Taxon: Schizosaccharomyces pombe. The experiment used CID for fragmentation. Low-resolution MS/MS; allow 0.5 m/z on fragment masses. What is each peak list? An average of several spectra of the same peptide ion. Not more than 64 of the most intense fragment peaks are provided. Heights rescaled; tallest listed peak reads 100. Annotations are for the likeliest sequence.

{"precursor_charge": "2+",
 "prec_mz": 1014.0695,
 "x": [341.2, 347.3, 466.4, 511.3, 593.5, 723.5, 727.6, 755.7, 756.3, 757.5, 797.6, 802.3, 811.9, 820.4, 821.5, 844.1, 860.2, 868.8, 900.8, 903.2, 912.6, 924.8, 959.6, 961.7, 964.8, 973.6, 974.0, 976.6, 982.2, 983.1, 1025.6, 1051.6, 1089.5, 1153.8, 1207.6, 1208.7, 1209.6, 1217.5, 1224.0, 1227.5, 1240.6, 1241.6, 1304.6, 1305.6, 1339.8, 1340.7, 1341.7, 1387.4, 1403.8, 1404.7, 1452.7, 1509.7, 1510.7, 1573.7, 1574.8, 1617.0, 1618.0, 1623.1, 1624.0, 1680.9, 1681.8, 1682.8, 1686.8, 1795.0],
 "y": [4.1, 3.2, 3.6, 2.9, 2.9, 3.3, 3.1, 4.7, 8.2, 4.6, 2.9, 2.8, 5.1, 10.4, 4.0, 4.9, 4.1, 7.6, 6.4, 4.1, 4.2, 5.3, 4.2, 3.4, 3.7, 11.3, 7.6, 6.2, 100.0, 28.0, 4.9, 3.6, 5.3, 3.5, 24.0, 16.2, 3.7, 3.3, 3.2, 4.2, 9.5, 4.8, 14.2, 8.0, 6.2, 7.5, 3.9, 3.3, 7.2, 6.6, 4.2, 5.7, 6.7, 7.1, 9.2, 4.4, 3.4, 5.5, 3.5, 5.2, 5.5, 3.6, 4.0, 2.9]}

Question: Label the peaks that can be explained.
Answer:
- 347.3: y3 +LSK
- 820.4: y7
- 976.6: y8 +R
- 1089.5: y9 +L
- 1217.5: y10 +Q
- 1304.6: y11 +S
- 1403.8: y12 +V
- 1573.7: y14 +GI
- 1686.8: y15 +L
- 844.1: y15^2
- 341.2: b3 +NII
- 511.3: b5 +LG
- 723.5: b7 +IV
- 1051.6: b10 +SQL
- 1207.6: b11 +R
- 1680.9: b15
- 802.3: y7-H2O
- 821.5: y7 13C
- 1208.7: b11 13C
- 1305.6: y11 13C
- 1404.7: y12 13C
- 1681.8: b15 13C

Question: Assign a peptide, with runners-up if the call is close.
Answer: NIILGIVSQLRPNM[Oxidation]DLSK (confidence 99%)